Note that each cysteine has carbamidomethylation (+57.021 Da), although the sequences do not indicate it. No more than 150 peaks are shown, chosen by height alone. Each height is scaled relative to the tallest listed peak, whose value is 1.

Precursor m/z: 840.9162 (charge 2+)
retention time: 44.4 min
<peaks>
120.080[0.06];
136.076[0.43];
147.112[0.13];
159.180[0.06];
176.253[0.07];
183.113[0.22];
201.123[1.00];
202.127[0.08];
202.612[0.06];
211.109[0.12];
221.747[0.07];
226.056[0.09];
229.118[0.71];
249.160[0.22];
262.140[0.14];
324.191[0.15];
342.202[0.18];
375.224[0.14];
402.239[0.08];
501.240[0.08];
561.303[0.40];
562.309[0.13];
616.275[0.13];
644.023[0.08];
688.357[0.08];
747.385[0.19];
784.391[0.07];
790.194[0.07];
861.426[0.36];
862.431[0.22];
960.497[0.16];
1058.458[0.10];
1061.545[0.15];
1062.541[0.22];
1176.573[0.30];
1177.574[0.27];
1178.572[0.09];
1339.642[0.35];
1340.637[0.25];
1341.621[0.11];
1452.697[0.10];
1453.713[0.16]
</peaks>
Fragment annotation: y1 +K 147.112, y2 +D 262.140, y3 +L 375.224, y4 +W 561.303, y5 +W 747.385, y6 +N 861.426, y7 +V 960.497, y8 +T 1061.545, y9 +D 1176.573, y10 +Y 1339.642, y11 +L 1452.697, b2 +EV 229.118, b3 +L 342.202, b2-H2O 211.109, b3-H2O 324.191, a2 201.123, Y immonium 136.076, a2 13C 202.127, y4 13C 562.309, y6 13C 862.431, y9 13C 1177.574, y9 13C2 1178.572, y10 13C 1340.637, y11 13C 1453.713
Best hit: EVLYDTVNWWLDK, very strong
Mods: none
Theoretical neutral mass: 1679.8195 Da
Precursor error: -1.0 ppm
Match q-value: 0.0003
Measured neutral mass: 1679.818 Da
Stretches of unproven order: E1-V2

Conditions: The sample was digested using trypsin. Acquired on Q Exactive HF with HCD.